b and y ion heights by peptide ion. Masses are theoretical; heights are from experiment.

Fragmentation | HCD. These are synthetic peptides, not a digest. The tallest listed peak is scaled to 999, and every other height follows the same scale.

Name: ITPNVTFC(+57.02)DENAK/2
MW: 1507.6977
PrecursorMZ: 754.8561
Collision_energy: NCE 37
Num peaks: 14
147.113 180 y1
215.139 230 b2
218.150 190 y2
332.193 410 y3
442.184 40 y7^2+
461.235 370 y4
576.262 310 y5
647.790 80 y11^2+
736.293 639 y6
883.361 749 y7
984.409 999 y8
1083.478 380 y9
1197.521 290 y10
1294.573 160 y11

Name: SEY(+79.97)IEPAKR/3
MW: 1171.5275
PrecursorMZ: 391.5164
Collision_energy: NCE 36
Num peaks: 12
175.119 450 y1
217.082 240 b2
236.156 220 y4^2+
303.214 170 y2
357.219 70 y6^2+
374.251 390 y3
460.112 480 b3
471.304 999 y4
478.734 10 y7^2+
573.196 40 b4
600.346 200 y5
713.430 70 y6

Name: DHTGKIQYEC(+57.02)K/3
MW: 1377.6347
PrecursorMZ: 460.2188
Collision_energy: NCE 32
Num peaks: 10
147.113 569 y1
253.093 999 b2
307.143 739 y2
354.141 170 b3
436.186 200 y3
513.258 200 y8^2+
563.782 330 y9^2+
599.249 599 y4
727.308 250 y5
840.392 170 y6

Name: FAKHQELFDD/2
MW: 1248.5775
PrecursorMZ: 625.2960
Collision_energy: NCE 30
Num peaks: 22
134.045 150 y1
219.113 120 b2
249.072 649 y2
306.666 40 b5^2+
347.208 30 b3
371.188 260 b6^2+
396.140 290 y3
427.730 480 b7^2+
484.267 60 b4
501.264 490 b8^2+
509.224 50 y4
516.243 50 y8^2+
551.762 90 y9^2+
558.777 999 b9^2+
612.325 150 b5
638.267 30 y5
741.368 270 b6
854.452 549 b7
903.384 70 y7
1001.520 190 b8
1031.479 100 y8
1102.516 30 y9

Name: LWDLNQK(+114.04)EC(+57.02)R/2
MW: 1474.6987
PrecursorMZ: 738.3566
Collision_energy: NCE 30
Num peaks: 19
175.119 70 y1
300.171 280 b2
335.150 170 y2
415.198 450 b3
464.192 180 y3
474.719 50 y6^2+
528.282 30 b4
531.261 60 y7^2+
588.775 110 y8^2+
642.325 30 b5
681.815 210 y9^2+
706.330 250 y4
770.383 20 b6
834.389 230 y5
948.432 589 y6
1012.521 10 b7
1061.516 350 y7
1176.543 999 y8
1362.622 40 y9

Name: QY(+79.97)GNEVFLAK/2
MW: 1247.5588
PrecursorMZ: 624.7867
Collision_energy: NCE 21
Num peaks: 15
147.113 240 y1
218.150 500 y2
331.234 470 y3
372.096 190 b2
429.117 20 b3
478.302 999 y4
577.371 360 y5
672.203 40 b5
706.413 160 y6
771.271 50 b6
877.478 300 y8
918.339 50 b7
1031.423 70 b8
1102.460 90 b9
1120.507 70 y9